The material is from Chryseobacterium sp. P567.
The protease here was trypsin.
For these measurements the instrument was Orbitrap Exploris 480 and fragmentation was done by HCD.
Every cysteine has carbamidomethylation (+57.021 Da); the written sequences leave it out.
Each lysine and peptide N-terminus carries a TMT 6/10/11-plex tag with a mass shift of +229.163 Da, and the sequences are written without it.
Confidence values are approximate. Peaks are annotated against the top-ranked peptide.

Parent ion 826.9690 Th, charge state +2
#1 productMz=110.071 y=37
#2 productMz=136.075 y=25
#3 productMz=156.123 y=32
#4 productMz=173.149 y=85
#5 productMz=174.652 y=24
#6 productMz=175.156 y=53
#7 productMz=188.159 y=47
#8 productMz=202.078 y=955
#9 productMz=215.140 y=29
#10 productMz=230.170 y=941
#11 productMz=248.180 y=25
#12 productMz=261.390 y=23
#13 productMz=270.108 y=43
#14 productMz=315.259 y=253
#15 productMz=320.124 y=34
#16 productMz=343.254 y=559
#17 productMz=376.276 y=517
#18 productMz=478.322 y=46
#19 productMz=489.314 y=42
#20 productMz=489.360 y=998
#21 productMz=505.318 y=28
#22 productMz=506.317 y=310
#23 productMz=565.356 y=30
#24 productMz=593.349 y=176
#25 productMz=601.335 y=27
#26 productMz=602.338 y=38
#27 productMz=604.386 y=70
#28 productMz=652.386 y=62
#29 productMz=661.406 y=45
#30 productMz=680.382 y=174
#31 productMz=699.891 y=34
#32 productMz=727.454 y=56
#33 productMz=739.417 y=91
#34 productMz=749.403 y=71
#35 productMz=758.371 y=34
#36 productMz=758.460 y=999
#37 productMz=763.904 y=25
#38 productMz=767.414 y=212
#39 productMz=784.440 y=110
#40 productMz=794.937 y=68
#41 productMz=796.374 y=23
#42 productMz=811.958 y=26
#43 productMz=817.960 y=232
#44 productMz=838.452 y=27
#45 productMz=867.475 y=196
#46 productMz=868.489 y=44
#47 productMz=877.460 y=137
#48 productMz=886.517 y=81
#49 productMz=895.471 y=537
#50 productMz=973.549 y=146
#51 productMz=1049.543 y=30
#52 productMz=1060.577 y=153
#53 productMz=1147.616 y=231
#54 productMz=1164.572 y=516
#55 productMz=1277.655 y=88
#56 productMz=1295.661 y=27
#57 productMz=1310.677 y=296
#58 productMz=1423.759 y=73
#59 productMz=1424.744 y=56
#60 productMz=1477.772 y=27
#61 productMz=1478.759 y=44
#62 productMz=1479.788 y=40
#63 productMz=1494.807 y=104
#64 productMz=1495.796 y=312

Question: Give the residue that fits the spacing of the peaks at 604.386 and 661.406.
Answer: Measured gap 57.020 versus residue mass 57.021: a match to glycine (G).

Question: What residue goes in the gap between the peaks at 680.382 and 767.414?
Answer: The gap equals 87.032 and corresponds to serine (S), which has a residue mass of 87.032.

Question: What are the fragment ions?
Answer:
* 136.075 = immonium Y
* 230.170 = intact tag
* 270.108 = int. PGD
* 315.259 = a(1)
* 343.254 = b(1)
* 376.276 = y(1)
* 478.322 = a(2)
* 489.360 = y(2)
* 506.317 = b(2)
* 565.356 = a(3)
* 593.349 = b(3)
* 604.386 = y(3)
* 652.386 = a(4)
* 661.406 = y(4)
* 680.382 = b(4)
* 739.417 = a(5)
* 749.403 = b(5)-H2O
* 758.460 = y(5)
* 767.414 = b(5)
* 817.960 = precursor-H2O++
* 867.475 = a(6)
* 877.460 = b(6)-H2O
* 886.517 = y(6)
* 895.471 = b(6)
* 973.549 = y(7)
* 1049.543 = b(8)
* 1060.577 = y(8)
* 1147.616 = y(9)
* 1164.572 = b(9)
* 1277.655 = b(10)
* 1310.677 = y(10)

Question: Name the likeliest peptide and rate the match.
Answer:
1. LYSSSQPGDIK (confidence 99%)

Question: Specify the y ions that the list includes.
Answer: y1, y2, y3, y4, y5, y6, y7, y8, y9 and y10.

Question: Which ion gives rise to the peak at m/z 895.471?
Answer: At m/z 895.471: b(6), corresponding to the first 6 residues (LYSSSQ), charge 1+.

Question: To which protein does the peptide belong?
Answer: TonB-dependent receptor (EU348_04025, A0A411DJ56, Chryseobacterium indologenes), residues 767 to 777.